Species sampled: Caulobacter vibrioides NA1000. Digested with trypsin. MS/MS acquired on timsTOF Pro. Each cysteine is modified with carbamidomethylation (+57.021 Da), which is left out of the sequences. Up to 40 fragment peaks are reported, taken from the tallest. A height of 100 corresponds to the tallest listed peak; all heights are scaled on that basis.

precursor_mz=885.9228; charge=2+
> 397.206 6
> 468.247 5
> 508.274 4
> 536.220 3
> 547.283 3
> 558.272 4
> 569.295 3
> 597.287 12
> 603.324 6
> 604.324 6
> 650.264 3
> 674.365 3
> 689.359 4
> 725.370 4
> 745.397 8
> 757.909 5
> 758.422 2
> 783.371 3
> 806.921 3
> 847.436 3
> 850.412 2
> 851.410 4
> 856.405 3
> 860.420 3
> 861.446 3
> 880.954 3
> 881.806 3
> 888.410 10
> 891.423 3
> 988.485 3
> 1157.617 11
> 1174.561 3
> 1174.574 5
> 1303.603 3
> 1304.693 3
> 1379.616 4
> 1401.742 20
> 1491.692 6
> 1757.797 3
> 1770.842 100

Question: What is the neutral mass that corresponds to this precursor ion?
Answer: Neutral mass = 2 × (m/z − 1.00728) = 1769.831 Da.

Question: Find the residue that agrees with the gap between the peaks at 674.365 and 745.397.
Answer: Taking the difference yields 71.032, in agreement with alanine (A), residue mass 71.037.

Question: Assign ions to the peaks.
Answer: 603.32 [y4] | 674.37 [y5] | 745.40 [y6] | 860.42 [y7] | 988.49 [y8] | 1174.56 [y9] | 1303.60 [y10] | 850.41 [y14++] | 397.21 [b4] | 468.25 [b5] | 597.29 [b6] | 783.37 [b7] | 569.30 [a6] | 1770.84 [prec]

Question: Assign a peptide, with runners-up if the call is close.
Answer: APDLAEWQDAAWIER
Chance of being right: 0.99
Competing matches: none found

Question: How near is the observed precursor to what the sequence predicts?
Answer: The theoretical value, m/z 885.9259, yields a relative error of -3.5 ppm.

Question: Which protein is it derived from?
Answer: ATP-dependent DNA helicase recG (recG, A0A0H3C9J8), residues 177 to 191.

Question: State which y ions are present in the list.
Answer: y4, y5, y6, y7, y8, y9, y10 and y14.

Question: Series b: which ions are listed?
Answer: b4, b5, b6 and b7.